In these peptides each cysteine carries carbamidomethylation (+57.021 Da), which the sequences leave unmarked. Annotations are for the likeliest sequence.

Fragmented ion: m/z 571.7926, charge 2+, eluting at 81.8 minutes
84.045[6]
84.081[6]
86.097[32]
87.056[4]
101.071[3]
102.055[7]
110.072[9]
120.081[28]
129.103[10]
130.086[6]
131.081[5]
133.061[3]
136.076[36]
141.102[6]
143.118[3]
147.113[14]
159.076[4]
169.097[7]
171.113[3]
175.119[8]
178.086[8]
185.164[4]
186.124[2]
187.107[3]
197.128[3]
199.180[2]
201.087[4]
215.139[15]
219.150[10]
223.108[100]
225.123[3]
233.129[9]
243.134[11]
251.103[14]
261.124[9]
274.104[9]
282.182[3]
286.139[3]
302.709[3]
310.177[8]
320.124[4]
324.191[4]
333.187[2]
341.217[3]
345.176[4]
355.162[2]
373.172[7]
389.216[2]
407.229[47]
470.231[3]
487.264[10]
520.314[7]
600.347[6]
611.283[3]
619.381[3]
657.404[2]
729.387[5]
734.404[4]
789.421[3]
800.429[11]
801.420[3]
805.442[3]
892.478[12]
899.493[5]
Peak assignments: y1 147.113; y2 310.177; y3 407.229; y4 520.314; y5 619.381; y6 734.404; y7 805.442; y8 892.478; b2 251.103; y1-H2O 129.103; y1-NH3 130.086; y3-H2O 389.216; b3-H2O 320.124; a2 223.108; int(SA-CO) 131.081; int(SA) 159.076; int(PY-CO) 233.129; int(PY) 261.124; int(SAD) 274.104; int(ADV) 286.139; int(SADV) 373.172; immonium K-NH3 84.081; immonium L/I 86.097; immonium Y 136.076
Best candidate: SYSADVLPYK (very strong)
Modifications: none; Chemical formula: C53H79N11O17; Monoisotopic mass: 1141.5655 Da; Precursor mass error: +4.5 ppm; Share of listed intensity explained: 61%; Cleavages seen: 8 of 9; Protein match: Iron-binding zinc finger CDGSH type domain-containing protein (cisd-3.2, Q9BKQ9); Protein positions: 30-39; Peptide ends: one end was not made by the enzyme

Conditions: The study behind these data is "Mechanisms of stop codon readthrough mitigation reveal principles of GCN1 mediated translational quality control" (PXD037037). The study covers Caenorhabditis elegans and Homo sapiens. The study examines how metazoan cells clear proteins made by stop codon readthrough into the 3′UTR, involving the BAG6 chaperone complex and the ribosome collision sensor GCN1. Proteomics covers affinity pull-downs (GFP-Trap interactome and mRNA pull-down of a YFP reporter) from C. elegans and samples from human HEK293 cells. Enzyme: trypsin. Instrument and fragmentation method: Q Exactive HF, HCD.